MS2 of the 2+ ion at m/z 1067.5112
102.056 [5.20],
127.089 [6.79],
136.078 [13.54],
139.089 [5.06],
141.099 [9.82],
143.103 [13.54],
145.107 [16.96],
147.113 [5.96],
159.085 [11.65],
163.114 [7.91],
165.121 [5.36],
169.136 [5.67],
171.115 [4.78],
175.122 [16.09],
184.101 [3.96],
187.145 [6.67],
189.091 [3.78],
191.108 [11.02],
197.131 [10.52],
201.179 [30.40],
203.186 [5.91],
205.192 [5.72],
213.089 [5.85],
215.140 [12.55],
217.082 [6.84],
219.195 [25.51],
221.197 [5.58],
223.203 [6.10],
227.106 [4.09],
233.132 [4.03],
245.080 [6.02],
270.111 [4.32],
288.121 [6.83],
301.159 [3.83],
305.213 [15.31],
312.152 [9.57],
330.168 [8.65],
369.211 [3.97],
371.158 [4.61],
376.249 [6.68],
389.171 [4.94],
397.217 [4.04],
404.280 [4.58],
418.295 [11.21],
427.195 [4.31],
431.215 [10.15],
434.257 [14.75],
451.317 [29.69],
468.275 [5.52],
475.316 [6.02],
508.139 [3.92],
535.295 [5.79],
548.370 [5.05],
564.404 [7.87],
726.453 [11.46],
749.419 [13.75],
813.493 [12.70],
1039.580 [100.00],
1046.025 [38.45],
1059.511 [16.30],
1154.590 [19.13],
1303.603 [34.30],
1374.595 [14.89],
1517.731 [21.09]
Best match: DTITGETLC(+45.99)DPESPIVLER
Posterior probability: 99%
Molecular formula: C89H148N22O34S2; Precursor error: +5.1 ppm; Order not shown by the fragments: D1-T2, G5-E6, T7-L8, P11-E12, P14-E18
Assigned peaks:
175.12  y1 +R
726.45  y6
813.49  y7 +S
1039.58  y9 +PE
1154.59  y10 +D
1303.60  y11 +C(+45.99)
1517.73  y13 +TL
217.08  b2 +DT
330.17  b3 +I
431.22  b4 +T
312.15  b3-H2O
270.11  int. TGE-H2O
288.12  int. TGE
102.06  Imm-E

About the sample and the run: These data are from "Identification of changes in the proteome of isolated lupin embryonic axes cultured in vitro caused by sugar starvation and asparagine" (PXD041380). Species in the dataset: Lupinus albus and Lupinus mutabilis. The protease here was trypsin. Source instrument: Q Exactive.